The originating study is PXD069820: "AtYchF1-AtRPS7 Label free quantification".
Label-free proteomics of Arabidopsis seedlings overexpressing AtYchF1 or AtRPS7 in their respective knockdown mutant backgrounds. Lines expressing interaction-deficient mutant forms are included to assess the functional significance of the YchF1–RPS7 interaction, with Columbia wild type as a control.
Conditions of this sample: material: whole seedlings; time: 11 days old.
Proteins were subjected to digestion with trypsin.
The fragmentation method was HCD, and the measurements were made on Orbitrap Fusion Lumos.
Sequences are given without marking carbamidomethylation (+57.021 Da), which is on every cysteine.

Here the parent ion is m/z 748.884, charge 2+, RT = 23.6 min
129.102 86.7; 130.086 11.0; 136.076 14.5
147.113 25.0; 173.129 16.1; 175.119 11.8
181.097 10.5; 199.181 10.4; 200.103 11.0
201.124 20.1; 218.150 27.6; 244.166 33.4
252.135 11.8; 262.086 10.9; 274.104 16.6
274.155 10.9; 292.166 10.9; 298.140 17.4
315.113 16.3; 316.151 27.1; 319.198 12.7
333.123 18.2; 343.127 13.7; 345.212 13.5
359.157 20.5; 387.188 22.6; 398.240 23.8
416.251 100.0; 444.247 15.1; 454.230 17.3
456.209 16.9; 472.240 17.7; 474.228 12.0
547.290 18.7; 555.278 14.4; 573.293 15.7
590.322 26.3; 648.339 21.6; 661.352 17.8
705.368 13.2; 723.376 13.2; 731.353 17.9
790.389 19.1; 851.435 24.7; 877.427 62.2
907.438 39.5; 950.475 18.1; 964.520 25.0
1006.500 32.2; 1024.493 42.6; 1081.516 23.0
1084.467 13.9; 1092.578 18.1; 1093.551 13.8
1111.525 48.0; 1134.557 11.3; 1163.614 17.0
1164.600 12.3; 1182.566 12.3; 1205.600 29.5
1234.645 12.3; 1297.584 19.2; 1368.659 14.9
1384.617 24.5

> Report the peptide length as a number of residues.
The peptide is 13 residues long.

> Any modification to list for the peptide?
None.

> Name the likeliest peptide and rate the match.
1. KYAQVCVTMPTAK, probability 99%

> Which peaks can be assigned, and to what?
147.113 (y1); 218.150 (y2); 319.198 (y3); 416.251 (y4); 547.290 (y5); 648.339 (y6); 907.438 (y8); 1006.500 (y9); 1134.557 (y10); 1205.600 (y11); 1368.659 (y12); 292.166 (b2); 590.322 (b5); 950.475 (b8); 1081.516 (b9); 129.102 (y1-H2O); 130.086 (y1-NH3); 201.124 (y2-NH3); 398.240 (y4-H2O); 274.155 (b2-H2O); 136.076 (imm(Y))
Likely also present: CTAAQLQTVQGYR, charge 2, m/z 748.37; its peaks: 175.119 (y1); 262.086 (b2); 333.123 (b3); 723.376 (y6); 851.435 (y7); 964.520 (y8); 1092.578 (y9); 1163.614 (y10)